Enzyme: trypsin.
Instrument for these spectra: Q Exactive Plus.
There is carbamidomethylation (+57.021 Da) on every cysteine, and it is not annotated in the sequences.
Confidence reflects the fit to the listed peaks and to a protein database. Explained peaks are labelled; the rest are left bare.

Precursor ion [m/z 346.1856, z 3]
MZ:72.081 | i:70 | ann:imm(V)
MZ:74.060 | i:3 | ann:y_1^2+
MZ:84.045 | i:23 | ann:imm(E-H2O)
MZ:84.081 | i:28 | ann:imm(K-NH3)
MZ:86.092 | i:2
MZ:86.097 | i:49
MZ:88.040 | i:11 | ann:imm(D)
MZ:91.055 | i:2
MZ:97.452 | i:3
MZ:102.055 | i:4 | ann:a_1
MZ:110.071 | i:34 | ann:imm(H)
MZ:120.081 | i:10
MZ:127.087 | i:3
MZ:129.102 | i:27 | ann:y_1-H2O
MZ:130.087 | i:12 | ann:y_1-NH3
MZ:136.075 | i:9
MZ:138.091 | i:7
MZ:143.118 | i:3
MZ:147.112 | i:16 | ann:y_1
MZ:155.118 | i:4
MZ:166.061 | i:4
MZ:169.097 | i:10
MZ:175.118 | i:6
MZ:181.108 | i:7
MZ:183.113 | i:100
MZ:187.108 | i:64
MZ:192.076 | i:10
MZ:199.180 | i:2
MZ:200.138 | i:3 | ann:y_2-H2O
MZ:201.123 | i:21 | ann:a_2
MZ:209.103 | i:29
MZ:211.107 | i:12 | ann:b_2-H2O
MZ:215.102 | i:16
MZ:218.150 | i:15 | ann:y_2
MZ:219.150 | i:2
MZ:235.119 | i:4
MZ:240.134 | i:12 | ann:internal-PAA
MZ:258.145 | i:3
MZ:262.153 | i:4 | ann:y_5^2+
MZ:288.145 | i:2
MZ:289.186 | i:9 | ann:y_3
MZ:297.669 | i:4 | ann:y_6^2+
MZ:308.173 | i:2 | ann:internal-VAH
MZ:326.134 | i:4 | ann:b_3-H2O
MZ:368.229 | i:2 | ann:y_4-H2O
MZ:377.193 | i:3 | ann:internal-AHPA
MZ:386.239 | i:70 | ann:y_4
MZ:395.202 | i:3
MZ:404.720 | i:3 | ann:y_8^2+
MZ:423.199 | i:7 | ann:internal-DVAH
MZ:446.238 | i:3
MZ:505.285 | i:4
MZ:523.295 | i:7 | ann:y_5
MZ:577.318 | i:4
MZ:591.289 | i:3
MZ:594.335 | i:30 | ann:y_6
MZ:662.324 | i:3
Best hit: EVDVAHPAAK (99%)
Elemental formula: C45H73N13O15
Calculated monoisotopic mass: 1035.5349 Da
Explained intensity: 54%
Organism: Plasmodium berghei